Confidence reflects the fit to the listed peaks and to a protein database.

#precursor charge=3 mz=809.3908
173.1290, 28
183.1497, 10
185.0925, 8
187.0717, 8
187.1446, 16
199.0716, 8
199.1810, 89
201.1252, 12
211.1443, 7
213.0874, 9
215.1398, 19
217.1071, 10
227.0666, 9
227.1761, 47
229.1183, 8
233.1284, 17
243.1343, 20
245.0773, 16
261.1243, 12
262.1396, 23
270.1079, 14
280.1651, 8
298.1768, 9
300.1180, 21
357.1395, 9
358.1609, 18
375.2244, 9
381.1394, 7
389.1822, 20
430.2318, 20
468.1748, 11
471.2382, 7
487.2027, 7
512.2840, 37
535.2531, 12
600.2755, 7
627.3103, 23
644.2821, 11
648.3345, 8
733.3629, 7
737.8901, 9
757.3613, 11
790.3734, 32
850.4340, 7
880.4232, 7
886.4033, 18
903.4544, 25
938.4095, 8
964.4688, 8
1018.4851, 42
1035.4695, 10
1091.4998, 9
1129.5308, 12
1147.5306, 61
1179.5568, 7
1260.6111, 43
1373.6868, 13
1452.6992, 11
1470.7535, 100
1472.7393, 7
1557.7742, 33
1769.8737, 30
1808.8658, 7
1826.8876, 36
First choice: ILEDEGPDSPLLEDLYDHIDK
Est. probability: 99%
Modified residues: none
Monoisotopic mass: 2425.1537 Da
Explained intensity: 77%
Cleavages seen: 16 of 20
Protein's organism: Sordaria macrospora
Measured neutral mass: 2425.151 Da
Residues whose order the peaks leave open: E3-D4, P7-D8, D20-K21
Peak assignments:
173.1290, 28 "n/a"
183.1497, 10 "internal PL-CO"
185.0925, 8 "internal SP"
187.0717, 8 "internal EG"
187.1446, 16 "n/a"
199.0716, 8 "n/a"
199.1810, 89 "a2"
201.1252, 12 "internal DL-CO"
211.1443, 7 "internal PL"
213.0874, 9 "internal PD"
215.1398, 19 "internal LE-CO"
217.1071, 10 "n/a"
227.0666, 9 "internal ED-H2O"
227.1761, 47 "b2"
229.1183, 8 "internal DL"
233.1284, 17 "n/a"
243.1343, 20 "internal LE"
245.0773, 16 "internal ED"
261.1243, 12 "n/a"
262.1396, 23 "y2"
270.1079, 14 "internal GPD"
280.1651, 8 "internal SPL-H2O"
298.1768, 9 "internal SPL"
300.1180, 21 "internal PDS"
357.1395, 9 "internal GPDS"
358.1609, 18 "internal LED"
375.2244, 9 "y3"
381.1394, 7 "n/a"
389.1822, 20 "n/a"
430.2318, 20 "n/a"
468.1748, 11 "n/a"
471.2382, 7 "b4"
487.2027, 7 "internal LEDE"
512.2840, 37 "y4"
535.2531, 12 "n/a"
600.2755, 7 "n/a"
627.3103, 23 "y5"
644.2821, 11 "n/a"
648.3345, 8 "n/a"
733.3629, 7 "n/a"
737.8901, 9 "n/a"
757.3613, 11 "n/a"
790.3734, 32 "y6"
850.4340, 7 "n/a"
880.4232, 7 "n/a"
886.4033, 18 "n/a"
903.4544, 25 "y7"
938.4095, 8 "b9-H2O"
964.4688, 8 "n/a"
1018.4851, 42 "y8"
1035.4695, 10 "b10-H2O"
1091.4998, 9 "y19-H2O(2+)"
1129.5308, 12 "y9-H2O"
1147.5306, 61 "y9"
1179.5568, 7 "n/a"
1260.6111, 43 "y10"
1373.6868, 13 "y11"
1452.6992, 11 "n/a"
1470.7535, 100 "y12"
1472.7393, 7 "n/a"
1557.7742, 33 "y13"
1769.8737, 30 "y15"
1808.8658, 7 "y16-H2O"
1826.8876, 36 "y16"

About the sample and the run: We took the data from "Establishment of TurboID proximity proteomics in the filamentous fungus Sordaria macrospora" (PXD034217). Sample species: Sordaria macrospora. Experimental condition: material: mycelium; medium: Sordaria Westergaard's medium with 50 nM biotin and 40 mg/L arginine; time: 4 days growth; treatment: biotin boost 10 µM, 30 min; extract: biotin affinity purification (Strep-Tactin). The peptides come from proteins digested with trypsin. The measurements were made on Q Exactive HF. The peak lists were processed by MaxQuant, which moves fragments of known charge to their 1+ m/z.